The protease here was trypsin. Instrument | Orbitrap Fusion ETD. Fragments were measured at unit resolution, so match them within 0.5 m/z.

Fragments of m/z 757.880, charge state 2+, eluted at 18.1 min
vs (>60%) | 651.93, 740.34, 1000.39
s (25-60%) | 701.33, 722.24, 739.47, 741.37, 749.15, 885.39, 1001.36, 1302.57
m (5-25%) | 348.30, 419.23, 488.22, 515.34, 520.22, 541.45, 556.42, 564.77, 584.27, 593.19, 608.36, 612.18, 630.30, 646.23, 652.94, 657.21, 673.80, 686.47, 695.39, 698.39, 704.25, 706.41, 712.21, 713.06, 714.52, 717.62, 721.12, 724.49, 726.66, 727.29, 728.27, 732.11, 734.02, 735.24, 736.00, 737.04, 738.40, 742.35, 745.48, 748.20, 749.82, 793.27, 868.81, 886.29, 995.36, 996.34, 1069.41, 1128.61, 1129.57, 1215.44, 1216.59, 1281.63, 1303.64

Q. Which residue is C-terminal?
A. Lysine, K.

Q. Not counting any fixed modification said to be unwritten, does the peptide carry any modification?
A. None.

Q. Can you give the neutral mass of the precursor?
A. 1513.745 Da. Working: subtract the proton mass 1.00728 from the m/z, then multiply by 2.

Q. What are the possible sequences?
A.
#1 IVSSKDYCVTANSK (firm)

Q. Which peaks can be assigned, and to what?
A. {"y_4+": 419.23, "b_5+": 515.34, "y_5+": 520.22, "y_10++": 564.77, "b_11++": 584.27, "y_11++": 608.36, "b_6+": 630.30, "y_12++": 651.93, "y_13++": 701.33, "y_7-H2O+": 704.25, "y_7+": 722.24, "prec-H2O++": 749.15, "b_7+": 793.27, "y_8+": 885.39, "y_8+ iso1": 886.29, "b_9+": 995.36, "b_9+ iso1": 996.34, "y_9+": 1000.39, "y_9+ iso1": 1001.36, "y_10+": 1128.61, "y_10+ iso1": 1129.57, "y_11+": 1215.44, "y_11+ iso1": 1216.59, "b_12+": 1281.63, "y_12+": 1302.57, "y_12+ iso1": 1303.64}